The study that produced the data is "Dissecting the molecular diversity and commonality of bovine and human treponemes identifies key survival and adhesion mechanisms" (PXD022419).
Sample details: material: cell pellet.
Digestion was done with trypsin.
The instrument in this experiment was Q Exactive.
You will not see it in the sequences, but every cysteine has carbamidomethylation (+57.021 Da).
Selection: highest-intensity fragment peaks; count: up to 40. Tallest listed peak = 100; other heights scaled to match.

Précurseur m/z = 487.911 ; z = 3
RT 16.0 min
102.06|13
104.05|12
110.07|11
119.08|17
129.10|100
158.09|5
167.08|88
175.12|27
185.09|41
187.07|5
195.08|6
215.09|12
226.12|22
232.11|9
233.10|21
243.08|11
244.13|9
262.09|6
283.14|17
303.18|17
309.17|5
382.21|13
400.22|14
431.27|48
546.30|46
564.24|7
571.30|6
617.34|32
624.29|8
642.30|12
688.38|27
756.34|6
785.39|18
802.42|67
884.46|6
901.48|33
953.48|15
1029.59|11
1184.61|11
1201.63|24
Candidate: EMGDKVNAADKQR
Confidence: 0.99
Formula: C58H100N20O22S; Theoretical neutral mass: 1460.7042 Da; Explained intensity: 57%; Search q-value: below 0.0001; Protein: Chaperone protein DnaK (dnaK, A0AA87TFF2); Residues: 545-557; Observed mass: 1460.711 Da; Order taken from the database: E1-M2
Assigned peaks:
  102.06 a1
  104.05 immonium M
  158.09 y1-17
  175.12 y1
  187.07 int(AD)
  233.10 a2
  243.08 b2-18
  244.13 int(DK)
  303.18 y2
  309.17 y5^2
  382.21 y10^3
  400.22 int(GDKV)
  431.27 y3
  546.30 y4
  617.34 y5
  642.30 b6-18
  688.38 y6
  756.34 b7-18
  785.39 y7-17
  802.42 y7
  884.46 y8-17
  901.48 y8
  1029.59 y9
  1184.61 y11-17
  1201.63 y11